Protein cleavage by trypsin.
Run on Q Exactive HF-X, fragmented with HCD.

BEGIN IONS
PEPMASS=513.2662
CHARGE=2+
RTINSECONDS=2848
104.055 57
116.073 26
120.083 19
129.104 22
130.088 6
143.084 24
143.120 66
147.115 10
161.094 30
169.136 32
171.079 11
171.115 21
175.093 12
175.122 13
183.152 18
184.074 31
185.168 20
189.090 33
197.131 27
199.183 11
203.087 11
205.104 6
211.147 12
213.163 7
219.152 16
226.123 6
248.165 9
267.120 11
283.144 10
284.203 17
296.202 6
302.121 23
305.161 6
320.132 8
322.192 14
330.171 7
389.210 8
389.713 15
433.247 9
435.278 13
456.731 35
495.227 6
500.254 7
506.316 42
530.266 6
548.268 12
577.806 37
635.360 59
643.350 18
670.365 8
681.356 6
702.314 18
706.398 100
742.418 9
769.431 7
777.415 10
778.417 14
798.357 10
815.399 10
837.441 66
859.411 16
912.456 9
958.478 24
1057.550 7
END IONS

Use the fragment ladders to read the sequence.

At charge 2+, a precursor m/z of 513.2662 gives a neutral mass of 1024.518 Da.

y ions read from the C-terminal end; the starting point is water plus a proton (19.018):
y1 175.122: +156.104 = R
y2 322.192: +147.070 = F
y3 435.278: +113.086 = L/I
y4 506.316: +71.038 = A
y5 635.360: +129.044 = E
y6 706.398: +71.038 = A
y7 837.441: +131.043 = M
What is left from the last y ion to MH+: 188.08 = a gap consistent with S + T

Here is the b series, read from the N-terminus and starting from a proton (1.007):
b2 189.090: +188.083 = a gap consistent with S + T
b3 320.132: +131.042 = M

These steps get as far as <gap 188.083>MAEALFR, leaving the gaps open. Mass does not tell L from I, so L stands for either.

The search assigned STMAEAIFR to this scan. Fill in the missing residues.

ST accounts for the 188.083 gap (calc. 188.080).
Its calculated mass is 1024.501 Da, and the precursor gives 1024.518.

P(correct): 0.99
Explained peaks: 175.122 [y1 +R]; 322.192 [y2 +F]; 435.278 [y3 +I]; 506.316 [y4 +A]; 635.360 [y5 +E]; 706.398 [y6 +A]; 837.441 [y7 +M]; 189.090 [b2 +ST]; 320.132 [b3 +M]; 171.079 [b2-H2O]; 302.121 [b3-H2O]; 161.094 [a2]; 104.055 [imm M]; 120.083 [imm F]